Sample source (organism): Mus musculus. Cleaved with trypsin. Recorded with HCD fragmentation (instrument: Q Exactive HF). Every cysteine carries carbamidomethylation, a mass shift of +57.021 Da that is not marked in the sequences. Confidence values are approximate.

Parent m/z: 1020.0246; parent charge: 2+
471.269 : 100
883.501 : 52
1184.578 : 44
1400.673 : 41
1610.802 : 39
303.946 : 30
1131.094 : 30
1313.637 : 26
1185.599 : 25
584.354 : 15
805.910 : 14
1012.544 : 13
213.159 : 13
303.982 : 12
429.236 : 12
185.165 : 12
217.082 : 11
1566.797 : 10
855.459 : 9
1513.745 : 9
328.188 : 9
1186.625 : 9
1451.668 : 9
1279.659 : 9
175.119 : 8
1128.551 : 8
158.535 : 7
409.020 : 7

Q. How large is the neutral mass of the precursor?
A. 2038.035 Da = 2 × (m/z − 1.00728).

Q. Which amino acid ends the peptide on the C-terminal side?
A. Arginine [R].

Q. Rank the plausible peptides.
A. VLDTPLSEGDEPTTLPAQR
Probability correct: 0.90
Other contenders: -

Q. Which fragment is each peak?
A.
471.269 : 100 y4
883.501 : 52 y8
1184.578 : 44 y11
1400.673 : 41 y13
1610.802 : 39 y15
303.946 : 30 none
1131.094 : 30 none
1313.637 : 26 y12
1185.599 : 25 none
584.354 : 15 y5
805.910 : 14 y15^2
1012.544 : 13 y9
213.159 : 13 b2
303.982 : 12 none
429.236 : 12 b4
185.165 : 12 a2
217.082 : 11 internal-DT
1566.797 : 10 none
855.459 : 9 b8
1513.745 : 9 y14
328.188 : 9 b3
1186.625 : 9 none
1451.668 : 9 none
1279.659 : 9 none
175.119 : 8 y1
1128.551 : 8 none
158.535 : 7 none
409.020 : 7 none

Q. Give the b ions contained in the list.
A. b2, b3, b4 and b8.